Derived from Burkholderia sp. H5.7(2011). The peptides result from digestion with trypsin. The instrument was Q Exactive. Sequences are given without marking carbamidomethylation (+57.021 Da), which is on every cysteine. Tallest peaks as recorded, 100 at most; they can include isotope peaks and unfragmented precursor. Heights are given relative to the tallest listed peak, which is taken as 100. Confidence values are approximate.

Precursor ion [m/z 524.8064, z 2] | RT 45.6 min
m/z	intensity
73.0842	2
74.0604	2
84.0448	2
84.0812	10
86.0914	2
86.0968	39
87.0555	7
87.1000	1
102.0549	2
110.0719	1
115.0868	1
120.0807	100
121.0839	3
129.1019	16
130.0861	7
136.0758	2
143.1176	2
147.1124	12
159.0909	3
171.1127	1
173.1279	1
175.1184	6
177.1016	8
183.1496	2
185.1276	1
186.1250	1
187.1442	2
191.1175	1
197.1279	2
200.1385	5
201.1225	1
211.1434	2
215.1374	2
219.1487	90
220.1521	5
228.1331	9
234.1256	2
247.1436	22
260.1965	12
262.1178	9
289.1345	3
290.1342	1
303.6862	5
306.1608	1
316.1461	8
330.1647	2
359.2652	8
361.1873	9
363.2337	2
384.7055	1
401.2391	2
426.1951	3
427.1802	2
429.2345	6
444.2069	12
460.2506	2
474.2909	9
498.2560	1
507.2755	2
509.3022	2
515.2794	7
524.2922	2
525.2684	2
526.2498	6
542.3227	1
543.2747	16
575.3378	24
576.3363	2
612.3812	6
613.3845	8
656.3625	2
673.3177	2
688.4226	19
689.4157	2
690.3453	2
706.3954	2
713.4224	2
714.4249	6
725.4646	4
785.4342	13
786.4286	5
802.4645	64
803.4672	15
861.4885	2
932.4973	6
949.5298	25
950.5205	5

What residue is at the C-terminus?
Lysine, written K.

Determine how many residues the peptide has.
A total of 9 residues.

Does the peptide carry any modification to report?
No, none to report.

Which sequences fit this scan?
VFNLTDVIK (confidence 99%)

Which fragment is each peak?
imm F 120.0807, a2 219.1487, y7 802.4645, imm L/I 86.0968, y8 949.5298, y5 575.3378, b2 247.1436, y6 688.4226, y1-H2O 129.1019, y7 M+1 803.4672, y7-NH3 785.4342, y1 147.1124, NLTD internal 444.2069, y2 260.1965, imm K-NH3 84.0812, NL internal 228.1331, y4 474.2909, FN internal 262.1178, b3 361.1873, y3 359.2652, imm N 87.0555, y1-NH3 130.0861, LTDV internal 429.2345, a2 M+1 220.1521, NL-CO internal 200.1385, imm F M+1 121.0839, imm T 74.0604, b6-NH3 673.3177, LTD internal 330.1647, LT-CO internal 187.1442, b6 690.3453, LT-H2O internal 197.1279, y5 M+1 576.3363, LT internal 215.1374, imm L/I M+1 87.1000

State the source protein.
Tellurite resistance TerB (WT26_20695, A0A1B4PX27, Burkholderia cepacia), residues 66 to 74; it is shared, with other genes numbering 5.

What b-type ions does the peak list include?
b2, b3 and b6.

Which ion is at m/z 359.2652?
What appears at m/z 359.2652 is y3, namely the last 3 residues (VIK), charge 1+.

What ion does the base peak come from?
The peak at m/z 120.0807 is imm F: the immonium ion of phenylalanine.